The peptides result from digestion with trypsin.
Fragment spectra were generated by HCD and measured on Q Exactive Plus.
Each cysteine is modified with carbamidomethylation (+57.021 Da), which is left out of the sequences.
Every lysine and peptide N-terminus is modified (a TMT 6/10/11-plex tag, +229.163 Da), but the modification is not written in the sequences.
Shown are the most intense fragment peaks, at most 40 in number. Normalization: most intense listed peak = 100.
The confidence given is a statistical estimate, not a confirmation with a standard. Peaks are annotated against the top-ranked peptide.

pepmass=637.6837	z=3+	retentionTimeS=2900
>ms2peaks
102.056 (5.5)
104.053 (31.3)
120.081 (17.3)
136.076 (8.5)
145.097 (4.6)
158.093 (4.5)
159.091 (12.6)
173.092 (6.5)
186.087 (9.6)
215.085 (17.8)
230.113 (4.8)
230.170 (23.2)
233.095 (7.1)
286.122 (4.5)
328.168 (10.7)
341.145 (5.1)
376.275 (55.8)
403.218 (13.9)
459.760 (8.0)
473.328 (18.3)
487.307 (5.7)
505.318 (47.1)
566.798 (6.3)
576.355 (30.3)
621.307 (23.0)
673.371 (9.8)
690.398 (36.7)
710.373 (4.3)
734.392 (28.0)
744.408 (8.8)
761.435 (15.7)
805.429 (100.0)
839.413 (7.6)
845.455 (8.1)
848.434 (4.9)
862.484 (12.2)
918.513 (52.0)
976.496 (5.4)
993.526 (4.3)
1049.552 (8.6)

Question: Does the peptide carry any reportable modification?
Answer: Yes, this peptide carries deamidation on Q12.

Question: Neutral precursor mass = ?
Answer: A neutral mass of 1910.029 Da follows from (m/z − 1.00728) × 3.

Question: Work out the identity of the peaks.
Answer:
376.275 → y1 +K
505.318 → y2 +Q[Deamidated]
576.355 → y3 +A
690.398 → y4 +N
761.435 → y5 +A
862.484 → y6 +T
993.526 → y7 +M
621.307 → b3 +FED
734.392 → b4 +I
805.429 → b5 +A
918.513 → b6 +I
1049.552 → b7 +M
487.307 → y2-H2O
673.371 → y4-NH3
744.408 → y5-NH3
845.455 → y6-NH3
976.496 → y7-NH3
145.097 → int(TA-CO)
158.093 → int(AN-CO)
173.092 → int(TA)
186.087 → int(AN)
215.085 → int(MT-H2O)
233.095 → int(MT)
102.056 → immonium E
104.053 → immonium M
120.081 → immonium F
230.170 → intact tag

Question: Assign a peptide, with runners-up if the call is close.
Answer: FEDIAIMTANAQ[Deamidated]K
Probability: 0.99
Other candidates: none close

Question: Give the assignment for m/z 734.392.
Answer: The peak at m/z 734.392 is the ion b4, which here means the first 4 residues (FEDI), charge 1+.

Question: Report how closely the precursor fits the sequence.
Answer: By calculation the m/z is 637.6814, which means an error of +3.5 ppm.

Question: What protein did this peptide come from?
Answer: Iron-containing alcohol dehydrogenase (DQK91_21595, A0A6P1Z9T4), residues 357 to 369.